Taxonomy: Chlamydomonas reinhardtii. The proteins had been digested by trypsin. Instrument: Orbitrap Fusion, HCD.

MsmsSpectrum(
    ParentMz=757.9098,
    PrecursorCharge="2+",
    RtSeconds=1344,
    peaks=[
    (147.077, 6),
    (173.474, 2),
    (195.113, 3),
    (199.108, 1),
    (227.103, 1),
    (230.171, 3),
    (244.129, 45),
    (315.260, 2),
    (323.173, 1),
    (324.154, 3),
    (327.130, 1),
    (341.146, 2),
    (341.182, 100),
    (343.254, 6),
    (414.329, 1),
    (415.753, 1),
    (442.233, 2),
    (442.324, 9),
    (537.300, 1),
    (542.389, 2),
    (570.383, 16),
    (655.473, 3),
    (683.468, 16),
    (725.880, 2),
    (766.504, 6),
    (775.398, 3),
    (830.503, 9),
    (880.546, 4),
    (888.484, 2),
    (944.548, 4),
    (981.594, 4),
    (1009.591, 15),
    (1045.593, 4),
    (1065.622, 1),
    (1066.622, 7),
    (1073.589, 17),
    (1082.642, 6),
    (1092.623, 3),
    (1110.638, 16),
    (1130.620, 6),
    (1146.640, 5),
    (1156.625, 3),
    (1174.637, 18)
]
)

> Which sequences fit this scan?
[TMT6plex]-LVQLM[Oxidation]NETPPQ (prob. 99%)

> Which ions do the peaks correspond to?
147.08 → y1
195.11 → internal-PP
199.11 → internal-TP
227.10 → y2-NH3
230.17 → whole tag
244.13 → y2
315.26 → a1
323.17 → y3-H2O
324.15 → y3-NH3
341.18 → y3
343.25 → b1
414.33 → a2
442.23 → y4
442.32 → b2
542.39 → a3
570.38 → b3
655.47 → a4
683.47 → b4
766.50 → b5-CH4SO
830.50 → b5
880.55 → b6-CH4SO
944.55 → b6
1009.59 → b7-CH4SO
1045.59 → a7
1073.59 → b7
1110.64 → b8-CH4SO
1146.64 → a8
1156.63 → b8-H2O
1174.64 → b8